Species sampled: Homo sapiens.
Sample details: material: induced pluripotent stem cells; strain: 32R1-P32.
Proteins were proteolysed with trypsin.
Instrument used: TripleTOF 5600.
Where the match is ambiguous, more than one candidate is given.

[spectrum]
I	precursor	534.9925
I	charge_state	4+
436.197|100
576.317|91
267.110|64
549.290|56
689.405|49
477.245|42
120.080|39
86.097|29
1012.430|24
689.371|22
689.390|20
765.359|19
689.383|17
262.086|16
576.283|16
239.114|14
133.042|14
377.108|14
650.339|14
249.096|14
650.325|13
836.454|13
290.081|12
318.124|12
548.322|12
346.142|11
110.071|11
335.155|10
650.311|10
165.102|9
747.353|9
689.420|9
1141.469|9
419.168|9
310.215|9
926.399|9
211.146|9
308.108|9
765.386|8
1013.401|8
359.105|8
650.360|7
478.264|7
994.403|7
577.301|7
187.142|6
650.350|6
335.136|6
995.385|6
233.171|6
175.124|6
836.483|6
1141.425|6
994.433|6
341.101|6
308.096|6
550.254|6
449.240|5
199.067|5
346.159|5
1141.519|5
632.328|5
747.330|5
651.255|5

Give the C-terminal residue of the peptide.
Arginine (R)

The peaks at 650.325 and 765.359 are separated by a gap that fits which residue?
Peak-to-peak difference 115.034; matches aspartate (D), residue mass 115.027.

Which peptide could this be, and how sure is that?
* HEPLVLFC[Carbamidomethyl]ESC[Carbamidomethyl]DTLTC[Carbamidomethyl]R [confident]

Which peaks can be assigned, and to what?
86.097	L/I immonium
110.071	H immonium
120.080	F immonium
133.042	C(cam) immonium
211.146	internal-PL
239.114	a2
249.096	b2-18
262.086	internal-TC[Carbamidomethyl]
267.110	b2
290.081	internal-C[Carbamidomethyl]E
308.108	internal-FC[Carbamidomethyl]
310.215	internal-PLV
318.124	y2-17
335.155	y2
419.168	y3-17
436.197	y3
477.245	b4
548.322	a5
549.290	y4
576.317	b5
632.328	y5-18
650.325	y5
651.255	y10^2
689.405	b6
747.353	y6-18
765.359	y6
836.454	b7
994.403	y8-18
995.385	y8-17
1012.430	y8
1141.469	y9

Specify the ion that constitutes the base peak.
The signal at m/z 436.197 is annotated y3: the last 3 residues (TCR), charge 1+.

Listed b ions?
b2, b4, b5, b6 and b7.